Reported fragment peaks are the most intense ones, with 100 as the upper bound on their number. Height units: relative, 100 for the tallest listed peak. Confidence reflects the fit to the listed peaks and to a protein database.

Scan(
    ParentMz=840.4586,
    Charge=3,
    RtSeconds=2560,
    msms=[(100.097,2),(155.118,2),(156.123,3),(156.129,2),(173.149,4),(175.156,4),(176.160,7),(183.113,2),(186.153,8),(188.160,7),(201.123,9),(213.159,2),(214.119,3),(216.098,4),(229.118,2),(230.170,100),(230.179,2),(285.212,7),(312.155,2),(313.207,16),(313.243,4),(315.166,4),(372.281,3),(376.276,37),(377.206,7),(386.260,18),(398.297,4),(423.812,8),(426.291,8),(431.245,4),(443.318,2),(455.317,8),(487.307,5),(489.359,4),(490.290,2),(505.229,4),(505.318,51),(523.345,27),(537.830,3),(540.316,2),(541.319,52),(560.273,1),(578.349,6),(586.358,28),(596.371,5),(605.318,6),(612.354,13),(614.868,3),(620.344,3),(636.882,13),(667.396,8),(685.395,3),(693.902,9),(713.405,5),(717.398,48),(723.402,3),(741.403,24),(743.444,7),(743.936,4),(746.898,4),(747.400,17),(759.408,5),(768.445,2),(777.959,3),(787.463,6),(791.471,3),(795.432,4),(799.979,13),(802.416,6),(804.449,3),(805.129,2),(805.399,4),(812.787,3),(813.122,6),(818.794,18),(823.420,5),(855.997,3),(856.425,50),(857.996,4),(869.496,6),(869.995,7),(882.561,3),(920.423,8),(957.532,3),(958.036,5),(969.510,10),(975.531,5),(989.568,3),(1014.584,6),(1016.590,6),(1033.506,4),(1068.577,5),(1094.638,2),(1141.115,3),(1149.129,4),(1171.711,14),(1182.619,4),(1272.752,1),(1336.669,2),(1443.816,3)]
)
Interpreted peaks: 376.28 (y1 +K[TMT6plex]); 505.32 (y2 +E); 620.34 (y3 +D); 717.40 (y4 +P); 537.83 (y5++ +K[TMT6plex]); 1171.71 (y6 +P); 586.36 (y6++); 1272.75 (y7 +T); 636.88 (y7++); 693.90 (y8++ +N); 743.44 (y9++ +V); 799.98 (y10++ +I); 957.53 (y13++ +AED); 377.21 (b1 +[TMT6plex]-M[Oxidation]); 490.29 (b2 +L); 605.32 (b3 +D); 805.40 (b5 +AE); 920.42 (b6 +D); 1033.51 (b7 +I); 487.31 (y2-H2O); 685.40 (y8-NH3++); 791.47 (y10-NH3++); 426.29 (b2-CH4SO); 541.32 (b3-CH4SO); 612.35 (b4-CH4SO); 741.40 (b5-CH4SO); 856.43 (b6-CH4SO); 969.51 (b7-CH4SO); 1068.58 (b8-CH4SO); 1182.62 (b9-CH4SO); 818.79 (precursor-CH4SO+++); 315.17 (internal-VNT); 667.40 (internal-PK[TMT6plex]PD); 230.17 (tag ion); 958.04 (y13++ iso1)
Proposed peptides:
1) [TMT6plex]-M[Oxidation]LDAEDIVNTPK[TMT6plex]PDEK[TMT6plex] picked at isotope +1	very likely
Elemental formula: C101[13C]12H187N22[15N]3O36S; Theoretical neutral mass: 2517.3605 Da; Intensity explained: 64%; Bonds covered: 14 of 15; Protein match: Alpha-actinin-3 (Actn3, O88990); Location: 234-249; Precursor neutral mass: 2518.354 Da (M+1 peak)

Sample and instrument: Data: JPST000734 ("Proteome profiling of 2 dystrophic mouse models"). Sample origin: Mus musculus. Conditions of this sample: strain: C57BL/6 background; material: tibialis anterior muscle; health: mixed: healthy and Duchenne muscular dystrophy models; time: 16 weeks of age; multiplexed genotypes: wild type, mdx, mdx52 (3 mice each); fraction: IEF fraction 19. The digest was prepared with trypsin. Fragmentation was carried out by HCD, with Q Exactive as the instrument.